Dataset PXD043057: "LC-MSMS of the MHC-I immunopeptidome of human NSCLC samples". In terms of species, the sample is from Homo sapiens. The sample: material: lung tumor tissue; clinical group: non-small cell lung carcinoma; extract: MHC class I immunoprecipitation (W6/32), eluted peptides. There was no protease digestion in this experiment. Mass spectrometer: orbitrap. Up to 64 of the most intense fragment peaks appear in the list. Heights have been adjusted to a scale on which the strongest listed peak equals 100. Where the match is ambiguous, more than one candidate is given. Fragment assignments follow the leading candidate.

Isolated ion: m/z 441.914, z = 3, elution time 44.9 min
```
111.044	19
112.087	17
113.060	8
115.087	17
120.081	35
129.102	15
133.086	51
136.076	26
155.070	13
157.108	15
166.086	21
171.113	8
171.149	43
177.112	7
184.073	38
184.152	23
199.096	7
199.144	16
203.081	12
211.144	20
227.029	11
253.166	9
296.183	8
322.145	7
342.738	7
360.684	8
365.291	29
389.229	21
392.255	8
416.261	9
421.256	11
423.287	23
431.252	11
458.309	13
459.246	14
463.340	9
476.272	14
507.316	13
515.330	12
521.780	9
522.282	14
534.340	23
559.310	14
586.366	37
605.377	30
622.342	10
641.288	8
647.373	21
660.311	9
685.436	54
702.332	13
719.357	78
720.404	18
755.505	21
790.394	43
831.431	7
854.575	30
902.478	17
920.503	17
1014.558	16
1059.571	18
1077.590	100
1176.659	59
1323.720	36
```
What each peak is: y1 +F at 166.09; y3 +RV at 421.26; y4 +I at 534.34; y5 +A at 605.38; y6 +D at 720.40; b2++ +RR at 157.11; b3 +Y at 476.27; b5 +QD at 719.36; b6 +A at 790.39; b8 +IR at 1059.57; y7-NH3 at 831.43; b2-NH3 at 296.18; b3-NH3 at 459.25; b5-NH3 at 702.33; b8-NH3++ at 521.78; p at 1323.72; imm R-NH3 at 112.09; imm F at 120.08; imm Y at 136.08
Peptide call: RRYQDAIRVF
Match probability: 99%
Molecular formula: C59H94N20O15
Explained intensity: 32%
Bond coverage: 8 of 9
Species: Homo sapiens
Measured neutral mass: 1322.720 Da